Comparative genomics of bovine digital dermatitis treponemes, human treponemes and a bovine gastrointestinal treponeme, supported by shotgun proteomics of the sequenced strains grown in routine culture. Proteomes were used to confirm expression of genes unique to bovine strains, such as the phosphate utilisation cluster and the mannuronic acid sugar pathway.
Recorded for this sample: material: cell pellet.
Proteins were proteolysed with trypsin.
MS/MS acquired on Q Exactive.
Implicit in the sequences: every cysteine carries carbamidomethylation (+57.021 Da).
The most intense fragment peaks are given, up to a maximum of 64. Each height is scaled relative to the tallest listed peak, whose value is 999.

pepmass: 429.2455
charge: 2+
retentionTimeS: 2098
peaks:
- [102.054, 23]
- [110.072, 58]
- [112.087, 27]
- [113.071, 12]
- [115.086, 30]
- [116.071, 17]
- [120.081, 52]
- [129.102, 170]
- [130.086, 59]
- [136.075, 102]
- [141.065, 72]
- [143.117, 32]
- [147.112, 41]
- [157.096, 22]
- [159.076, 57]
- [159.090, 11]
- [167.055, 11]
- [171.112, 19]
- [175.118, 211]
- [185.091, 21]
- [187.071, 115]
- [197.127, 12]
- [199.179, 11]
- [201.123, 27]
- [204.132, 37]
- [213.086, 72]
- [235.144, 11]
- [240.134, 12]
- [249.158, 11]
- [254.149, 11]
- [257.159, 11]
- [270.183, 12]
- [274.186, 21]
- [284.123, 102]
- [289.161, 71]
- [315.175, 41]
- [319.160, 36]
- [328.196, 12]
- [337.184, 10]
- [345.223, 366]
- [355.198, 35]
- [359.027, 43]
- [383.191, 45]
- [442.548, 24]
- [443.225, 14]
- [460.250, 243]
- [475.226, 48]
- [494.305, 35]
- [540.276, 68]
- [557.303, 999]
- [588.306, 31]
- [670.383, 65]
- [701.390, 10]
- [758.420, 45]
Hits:
- VGLIADNR [0.99]
Mods: none | Calculated monoisotopic mass: 856.4767 Da | Precursor error: -0.3 ppm | Share of listed intensity explained: 17% | Precursor neutral mass: 856.476 Da | Order not shown by the fragments: A5-D6
Fragment assignments:
112.087: immonium R-NH3
129.102: a2
157.096: b2
175.118: y1
270.183: b3
289.161: y2
475.226: y4
588.306: y5
701.390: y6
758.420: y7
Looks chimeric with: ADIPDAVR (2+), giving b2 187.071, y2 274.186, y3 345.223, y4 460.250, y5 557.303, y6 670.383